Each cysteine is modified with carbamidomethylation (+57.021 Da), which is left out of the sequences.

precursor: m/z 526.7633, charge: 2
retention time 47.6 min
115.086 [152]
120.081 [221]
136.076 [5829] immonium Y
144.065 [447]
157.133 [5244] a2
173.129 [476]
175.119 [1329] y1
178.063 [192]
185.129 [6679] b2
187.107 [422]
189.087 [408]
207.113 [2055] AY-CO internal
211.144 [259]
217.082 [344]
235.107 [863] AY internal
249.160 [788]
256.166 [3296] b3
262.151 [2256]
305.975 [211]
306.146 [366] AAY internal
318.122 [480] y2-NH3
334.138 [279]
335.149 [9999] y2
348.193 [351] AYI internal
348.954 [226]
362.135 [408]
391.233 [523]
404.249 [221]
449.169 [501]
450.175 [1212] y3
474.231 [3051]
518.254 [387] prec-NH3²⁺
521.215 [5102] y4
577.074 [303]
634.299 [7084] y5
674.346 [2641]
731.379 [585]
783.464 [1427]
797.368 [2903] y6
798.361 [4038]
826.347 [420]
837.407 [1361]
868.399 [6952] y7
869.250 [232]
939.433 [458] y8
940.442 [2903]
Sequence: LAAYIADCR (99%)
Modifications: only the fixed ones
Calculated monoisotopic mass: 1051.5121 Da
Cleavages seen: 8 of 8
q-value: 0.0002
Source protein: Dynein, axonemal, heavy chain 3, isoform D (Dnah3, Q9VZ77)
Residues: 2663-2671
Order not fixed by the main ion series: none

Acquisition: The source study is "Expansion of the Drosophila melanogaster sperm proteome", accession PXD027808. The material is from Drosophila melanogaster. Sample details: strain: w1118; material: sperm from seminal vesicles; time: 7 days old; medium: cornmeal medium. The digesting enzyme was trypsin. Instrument used: Q Exactive.